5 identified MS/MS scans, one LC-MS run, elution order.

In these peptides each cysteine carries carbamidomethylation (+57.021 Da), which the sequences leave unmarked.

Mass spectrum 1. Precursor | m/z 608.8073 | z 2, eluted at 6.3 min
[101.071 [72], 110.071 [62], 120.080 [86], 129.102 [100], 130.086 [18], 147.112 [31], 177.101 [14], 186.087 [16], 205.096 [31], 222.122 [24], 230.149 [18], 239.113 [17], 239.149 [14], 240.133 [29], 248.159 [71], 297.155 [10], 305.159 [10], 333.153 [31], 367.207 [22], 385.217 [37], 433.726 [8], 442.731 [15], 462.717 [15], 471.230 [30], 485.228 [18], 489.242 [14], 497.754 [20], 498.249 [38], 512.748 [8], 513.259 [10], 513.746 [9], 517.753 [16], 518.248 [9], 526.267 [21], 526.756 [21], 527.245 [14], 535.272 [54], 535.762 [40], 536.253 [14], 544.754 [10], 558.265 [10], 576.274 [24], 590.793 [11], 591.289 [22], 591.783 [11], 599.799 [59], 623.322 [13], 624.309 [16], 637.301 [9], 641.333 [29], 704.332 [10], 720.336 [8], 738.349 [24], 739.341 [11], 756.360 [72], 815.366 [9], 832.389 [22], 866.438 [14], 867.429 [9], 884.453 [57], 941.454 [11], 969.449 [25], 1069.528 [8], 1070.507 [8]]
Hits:
1. FGQKDQQHTK [99%]
Matched intensity: 77%; Backbone bonds with an ion: 9 of 9; Residues the ladder does not order: none
Fragment annotation: 129.10: y1-H2O, 120.08: immonium F, 101.07: immonium Q, 756.36: y6, 248.16: y2, 110.07: immonium H, 599.80: parent-H2O^2, 884.45: y7, 535.27: y9^2, 498.25: y8-NH3^2, 385.22: y3, 333.15: b3, 205.10: b2, 147.11: y1, 641.33: y5, 969.45: b8, 738.35: y6-H2O, 576.27: b5, 832.39: b7, 367.21: y3-H2O, 526.27: y9-H2O^2, 497.75: y8-H2O^2, 230.15: y2-H2O, 130.09: y1-NH3, 485.23: b8^2, 239.11: internal-HT, 624.31: y5-NH3, 186.09: internal-GQ, 442.73: y7^2, 177.10: a2, 866.44: y7-H2O, 623.32: y5-H2O, 941.45: a8, 305.16: a3, 558.27: b5-H2O, 704.33: b6, 867.43: y7-NH3, 815.37: b7-NH3, 433.73: y7-H2O^2, 1069.53: y9

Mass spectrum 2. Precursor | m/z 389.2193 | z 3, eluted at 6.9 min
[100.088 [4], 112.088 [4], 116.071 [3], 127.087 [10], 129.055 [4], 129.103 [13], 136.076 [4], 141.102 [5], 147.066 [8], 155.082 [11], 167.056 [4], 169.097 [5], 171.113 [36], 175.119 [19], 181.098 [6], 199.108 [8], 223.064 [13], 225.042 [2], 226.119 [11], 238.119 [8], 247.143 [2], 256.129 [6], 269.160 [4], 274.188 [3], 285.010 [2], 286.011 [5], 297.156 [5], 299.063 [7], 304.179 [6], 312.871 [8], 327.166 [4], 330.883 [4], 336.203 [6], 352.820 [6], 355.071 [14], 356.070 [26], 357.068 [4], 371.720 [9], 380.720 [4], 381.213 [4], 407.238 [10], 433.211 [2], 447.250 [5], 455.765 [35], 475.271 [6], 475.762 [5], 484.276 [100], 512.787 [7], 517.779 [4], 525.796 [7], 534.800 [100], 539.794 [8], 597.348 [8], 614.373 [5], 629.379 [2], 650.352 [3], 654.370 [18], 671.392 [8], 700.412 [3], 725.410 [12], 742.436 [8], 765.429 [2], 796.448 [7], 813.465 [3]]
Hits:
1. PTGPAAGPSRVR [99%]
Matched intensity: 74%; Backbone bonds with an ion: 9 of 11; Residues the ladder does not order: P8-R10
Fragment annotation: 534.80: y11^2, 484.28: y10^2, 171.11: a2, 455.77: y9^2, 175.12: y1, 654.37: y6-NH3, 725.41: y7-NH3, 155.08: internal-GP, 226.12: internal-GPA, 127.09: internal-GP-CO, 407.24: y8^2, 371.72: y7^2, 671.39: y6, 199.11: b2, 238.12: b3-H2O, 742.44: y7, 597.35: y5-NH3, 525.80: y11-H2O^2, 796.45: y8-NH3, 304.18: y9^3, 181.10: b2-H2O, 336.20: y6^2, 256.13: b3, 475.27: y10-H2O^2, 141.10: internal-PA-CO, 475.76: y10-NH3^2, 447.25: y9-NH3^2, 614.37: y5, 169.10: internal-PA, 297.16: internal-GPAA, 327.17: internal-TGPA, 112.09: immonium R-NH3, 274.19: y2, 813.47: y8

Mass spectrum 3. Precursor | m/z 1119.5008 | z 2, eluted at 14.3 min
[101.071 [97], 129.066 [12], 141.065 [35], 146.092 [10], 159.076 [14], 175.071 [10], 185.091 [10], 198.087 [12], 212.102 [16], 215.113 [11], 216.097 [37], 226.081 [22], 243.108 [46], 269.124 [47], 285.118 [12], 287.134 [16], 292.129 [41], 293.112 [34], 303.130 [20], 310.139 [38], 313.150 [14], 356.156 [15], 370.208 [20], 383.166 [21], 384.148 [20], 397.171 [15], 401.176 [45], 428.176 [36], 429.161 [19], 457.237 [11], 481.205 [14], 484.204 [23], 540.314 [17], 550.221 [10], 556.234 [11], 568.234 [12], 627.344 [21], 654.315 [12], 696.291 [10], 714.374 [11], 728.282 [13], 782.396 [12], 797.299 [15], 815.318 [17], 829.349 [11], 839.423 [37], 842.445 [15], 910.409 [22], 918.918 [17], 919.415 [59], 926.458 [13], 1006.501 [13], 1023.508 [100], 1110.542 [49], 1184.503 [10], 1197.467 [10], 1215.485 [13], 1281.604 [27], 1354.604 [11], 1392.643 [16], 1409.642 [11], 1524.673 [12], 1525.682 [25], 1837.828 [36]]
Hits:
1. GTQNPSQ(+0.98)DQGNSPSGKGISSQY [85%]
2. GTQNPSQDQ(+0.98)GNSPSGKGISSQY [15%]
The site of the modification is ambiguous.
Matched intensity: 81%; Backbone bonds with an ion: 14 of 21; Residues the ladder does not order: G1-T2, P5-Q7, D8-Q9, G10-N11, G17-I18, Q21-Y22
Fragment annotation (best match): 1023.51: y10, 101.07: immonium Q, 919.42: y18^2, 1110.54: y11, 269.12: b3-H2O, 243.11: internal-QN, 401.18: b4, 292.13: y2-H2O, 310.14: y2, 839.42: y8, 216.10: internal-SQ, 1837.83: y18, 428.18: internal-NPSQ(+0.98), 141.07: b2-H2O, 293.11: y2-NH3, 1281.60: y13, 484.20: y4, 910.41: y18-H2O^2, 383.17: b4-H2O, 370.21: internal-PSGK, 384.15: b4-NH3, 303.13: internal-SSQ, 429.16: internal-PSQ(+0.98)D, 540.31: internal-PSGKGI, 212.10: internal-NP, 287.13: b3, 1392.64: y14-NH3, 397.17: y3, 356.16: internal-GNSP, 481.21: b5-NH3, 159.08: b2, 926.46: y9, 1215.49: b12, 654.32: y6, 1524.67: y15, 285.12: internal-SSQ-H2O, 782.40: y7, 568.23: b6-NH3, 198.09: internal-SQ-H2O, 215.11: internal-QN-CO, 185.09: internal-PS, 696.29: b7-H2O, 175.07: internal-SS, 1197.47: b12-H2O

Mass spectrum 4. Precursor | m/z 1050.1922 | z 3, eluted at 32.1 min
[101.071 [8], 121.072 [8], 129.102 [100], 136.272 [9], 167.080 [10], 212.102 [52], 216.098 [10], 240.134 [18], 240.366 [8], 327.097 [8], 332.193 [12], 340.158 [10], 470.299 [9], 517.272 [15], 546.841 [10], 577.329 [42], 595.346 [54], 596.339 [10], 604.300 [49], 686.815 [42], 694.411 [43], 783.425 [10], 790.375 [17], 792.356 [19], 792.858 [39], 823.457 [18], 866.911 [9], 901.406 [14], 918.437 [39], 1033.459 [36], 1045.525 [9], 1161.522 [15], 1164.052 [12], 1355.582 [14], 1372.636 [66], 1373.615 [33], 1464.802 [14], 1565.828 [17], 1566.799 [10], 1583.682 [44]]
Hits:
1. (-17.03)-QIEKLVEGKSQIQTPNPNQDQWSGQNAK [90%]
Matched intensity: 74%; Backbone bonds with an ion: 13 of 27; Residues the ladder does not order: Q1-L5, G8-Q13, P15-N16, P17-N18, G24-Q25, N26-K28
Fragment annotation: 129.10: y1-H2O, 1372.64: y12, 595.35: b5, 212.10: internal-PN, 604.30: y6, 694.41: b6, 577.33: b5-H2O, 686.82: y12^2, 918.44: y8, 1033.46: y9, 792.36: y14^2, 823.46: b7, 790.38: y7, 1565.83: b14, 1161.52: y10, 517.27: y5, 1355.58: y12-NH3, 1464.80: b13, 901.41: y8-NH3, 332.19: y3, 216.10: internal-SQ, 340.16: internal-PNQ, 783.43: b14^2, 101.07: immonium Q

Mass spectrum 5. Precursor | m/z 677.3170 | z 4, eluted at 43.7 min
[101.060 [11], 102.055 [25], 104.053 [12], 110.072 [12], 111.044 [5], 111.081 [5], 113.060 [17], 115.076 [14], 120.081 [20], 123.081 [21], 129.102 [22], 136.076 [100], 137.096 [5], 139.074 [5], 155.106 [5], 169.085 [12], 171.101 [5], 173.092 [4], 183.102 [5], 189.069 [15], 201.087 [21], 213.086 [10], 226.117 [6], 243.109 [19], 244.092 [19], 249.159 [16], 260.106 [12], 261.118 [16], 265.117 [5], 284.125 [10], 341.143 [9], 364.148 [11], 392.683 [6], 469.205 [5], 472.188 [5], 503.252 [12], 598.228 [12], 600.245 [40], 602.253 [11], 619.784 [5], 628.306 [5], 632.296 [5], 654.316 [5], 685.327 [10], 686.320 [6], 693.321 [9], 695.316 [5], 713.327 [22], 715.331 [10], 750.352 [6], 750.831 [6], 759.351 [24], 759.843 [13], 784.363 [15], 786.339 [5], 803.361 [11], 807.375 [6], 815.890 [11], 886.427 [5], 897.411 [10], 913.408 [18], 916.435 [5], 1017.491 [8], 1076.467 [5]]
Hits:
1. MGAPDAGLAEYLFDTHTLGNENKQN [99%]
Matched intensity: 70%; Backbone bonds with an ion: 16 of 24; Residues the ladder does not order: M1-G2, P4-D5, A6-G7, F13-D14, T15-H16, G19-N20, N22-K23, Q24-N25
Fragment annotation: 136.08: immonium Y, 600.25: b7, 102.06: immonium E, 759.35: y13^2, 713.33: b8, 201.09: internal-AE, 120.08: immonium F, 243.11: y2-H2O, 244.09: y2-NH3, 913.41: b10, 261.12: y2, 189.07: b2, 784.36: b9, 503.25: y4, 104.05: immonium M, 110.07: immonium H, 260.11: b3, 364.15: internal-AEY, 803.36: y7, 815.89: y14^2, 685.33: a8, 284.13: internal-APD, 897.41: y15^2, 213.09: internal-PD, 341.14: internal-GAPD, 1017.49: y9, 750.83: y13-NH3^2, 750.35: y13-H2O^2, 226.12: internal-GAP, 807.38: y14-NH3^2, 916.44: y8, 786.34: y7-NH3, 632.30: y5, 1076.47: b11, 619.78: y11-NH3^2, 628.31: y11^2, 472.19: b5, 695.32: b8-H2O, 173.09: internal-AE-CO

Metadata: The biological material was derived from Homo sapiens. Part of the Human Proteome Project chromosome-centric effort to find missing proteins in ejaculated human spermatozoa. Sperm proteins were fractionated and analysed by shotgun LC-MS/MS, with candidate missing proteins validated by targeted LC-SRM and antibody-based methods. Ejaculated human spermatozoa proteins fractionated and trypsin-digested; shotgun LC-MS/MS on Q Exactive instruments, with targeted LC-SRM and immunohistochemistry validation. Experimental condition: material: ejaculated spermatozoa. Fragmentation was carried out by HCD.